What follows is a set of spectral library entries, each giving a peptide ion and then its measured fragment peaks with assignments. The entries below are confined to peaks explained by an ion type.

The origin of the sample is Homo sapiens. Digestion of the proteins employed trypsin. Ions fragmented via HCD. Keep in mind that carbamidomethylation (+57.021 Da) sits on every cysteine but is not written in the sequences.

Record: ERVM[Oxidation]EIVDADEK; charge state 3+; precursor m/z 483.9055
102.056 399 a1
129.103 914 y1-H2O
130.087 412 y1-NH3
147.114 604 y1
159.077 68 int(DA-CO)
187.072 114 int(DA)
215.104 122 int(VD)
245.078 97 int(DE)
257.625 104 b4-H2O++
258.147 581 y2-H2O
276.156 487 y2
302.099 92 int(DAD)
322.149 90 b5-H2O++
367.209 93 b3-H2O
385.221 80 b3
391.182 129 y3
462.224 189 y4
514.243 121 b4-H2O
532.252 272 b4
577.250 623 y5
597.301 227 b5-CH4SO
633.305 255 a5
643.286 132 b5-H2O
661.301 999 b5
676.317 769 y6
774.379 251 b6
Probability: 0.99

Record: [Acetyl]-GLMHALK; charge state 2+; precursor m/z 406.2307
110.072 827 H immonium
129.103 933 y1-H2O
130.087 798 y1-NH3
147.113 860 y1
181.109 104 int(HA-CO)
209.104 874 int(HA)
213.124 206 b2
234.651 111 y4++
241.113 59 b4++
242.187 64 y2-H2O
260.198 363 y2
269.107 517 int(MH)
300.171 208 y5++
322.189 294 int(HAL)
331.236 593 y3
340.145 999 int(MHA)
356.715 92 y6++
382.192 59 int(LMH)
450.287 91 y4-H2O
453.229 531 a4
468.297 780 y4
481.225 973 b4
552.262 836 b5
599.334 601 y5
665.352 73 b6
Probability: 0.99

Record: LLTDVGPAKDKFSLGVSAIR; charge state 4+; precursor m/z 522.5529
120.081 260 F immonium
127.086 48 int(GP-CO)
155.081 50 int(GP)
173.128 54 int(SL-CO)
175.119 150 y1
187.108 97 int(VS)
187.143 57 int(LT-CO)
189.087 86 int(TD-CO)
199.180 999 a2
201.122 41 int(SL)
215.102 41 int(DV)
215.138 52 int(LT)
217.081 374 int(TD)
226.118 90 int(GPA)
227.175 256 b2
235.107 52 int(FS)
288.202 43 y2
297.190 46 int(PAK)
312.155 63 int(LTD-H2O)
316.149 62 int(TDV)
330.164 50 int(LTD)
354.210 36 int(GPAK)
359.239 69 y3
373.169 39 int(TDVG)
446.272 394 y4
496.954 55 y14+++
515.965 83 y15+++
545.340 121 y5
548.983 95 y16+++
602.361 655 y6
621.013 93 y18+++
621.343 120 y18+++ 13C
696.398 42 precursor+++
715.445 195 y7
744.929 141 y14++
773.440 327 y15++
802.476 246 y8
822.973 117 y16++
880.484 73 y17++
949.547 108 y9
1192.669 70 y11
Probability: 0.99

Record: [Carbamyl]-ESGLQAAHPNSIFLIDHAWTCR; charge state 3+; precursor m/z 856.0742
209.103 80 int(AH)
235.118 80 int(HP)
280.140 73 int(AAH)
299.098 431 b3-H2O
317.108 558 b3
386.203 110 int(SGLQ)
415.689 335 y6++
430.193 313 b4
436.196 134 y3
473.201 134 y7++
529.745 109 y8++
558.249 81 b5
586.283 100 y9++
622.275 366 y4
629.287 269 b6
659.820 108 y10++
693.311 409 y5
700.324 85 b7
769.719 111 y20+++
798.729 435 y21+++
830.370 582 y6
837.379 145 b8
850.080 90 precursor-H2O+++
850.405 375 precursor-NH3+++
865.425 999 y14++
924.950 186 y15-H2O++
925.449 256 y15-NH3++
933.955 448 y15++
945.395 576 y7
969.472 313 y16++
1004.994 426 y17++
1005.493 579 y17++ 13C
1058.476 356 y8
1060.015 101 y18-H2O++
1060.506 304 y18-NH3++
1069.021 248 y18++
1135.513 72 b11
1154.072 90 y20++
1171.564 195 y9
1197.595 144 y21++
1248.591 163 b12
1318.631 216 y10
1395.666 174 b13
1508.747 106 b14
1729.853 175 y14
1736.870 118 b16
Probability: 0.99